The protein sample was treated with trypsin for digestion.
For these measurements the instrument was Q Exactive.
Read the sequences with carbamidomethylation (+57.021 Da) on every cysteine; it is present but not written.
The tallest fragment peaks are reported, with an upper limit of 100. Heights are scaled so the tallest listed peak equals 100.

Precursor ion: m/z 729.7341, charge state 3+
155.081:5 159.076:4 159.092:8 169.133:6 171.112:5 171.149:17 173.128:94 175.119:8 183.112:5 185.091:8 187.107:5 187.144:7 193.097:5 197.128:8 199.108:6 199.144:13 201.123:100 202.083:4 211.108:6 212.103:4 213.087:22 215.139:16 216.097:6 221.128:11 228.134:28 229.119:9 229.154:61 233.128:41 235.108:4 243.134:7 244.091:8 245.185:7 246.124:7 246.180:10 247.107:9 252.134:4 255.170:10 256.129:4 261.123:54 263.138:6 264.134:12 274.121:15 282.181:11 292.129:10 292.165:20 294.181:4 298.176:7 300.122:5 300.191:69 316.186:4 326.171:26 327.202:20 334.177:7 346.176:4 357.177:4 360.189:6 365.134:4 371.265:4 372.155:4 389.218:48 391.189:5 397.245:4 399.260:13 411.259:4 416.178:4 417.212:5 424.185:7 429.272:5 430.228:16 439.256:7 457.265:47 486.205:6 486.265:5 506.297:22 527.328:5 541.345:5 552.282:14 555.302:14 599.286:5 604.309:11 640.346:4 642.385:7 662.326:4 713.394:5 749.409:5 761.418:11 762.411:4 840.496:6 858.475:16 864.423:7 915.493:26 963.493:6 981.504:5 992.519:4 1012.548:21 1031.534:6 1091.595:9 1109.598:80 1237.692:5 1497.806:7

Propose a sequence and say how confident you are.
SIVVQYPYKPPGPPGTPYVK
Estimated confidence: confident
Also possible: none found

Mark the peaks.
246.180 y2 | 506.297 y4 | 761.418 y7 | 858.475 y8 | 915.493 y9 | 1012.548 y10 | 1109.598 y11 | 555.302 y11(2+) | 1237.692 y12 | 1497.806 y14 | 749.409 y14(2+) | 201.123 b2 | 300.191 b3 | 399.260 b4 | 762.411 b14(2+) | 229.154 y2-NH3 | 1091.595 y11-H2O | 183.112 b2-H2O | 282.181 b3-H2O | 173.128 a2 | 371.265 a4 | 155.081 int(PG) | 159.076 int(GT) | 171.112 int(TP-CO) | 171.149 int(VV-CO) | 199.108 int(TP) | 199.144 int(VV) | 228.134 int(VQ) | 233.128 int(YP-CO) | 252.134 int(PPG) | 256.129 int(PGT) | 261.123 int(YP) | 263.138 int(YV) | 264.134 int(QY-CO) | 292.129 int(QY) | 292.165 int(YK) | 327.202 int(VVQ) | 360.189 int(PYV) | 389.218 int(PYK) | 424.185 int(YPY) | 552.282 int(YPYK) | 640.346 int(PYKPPG)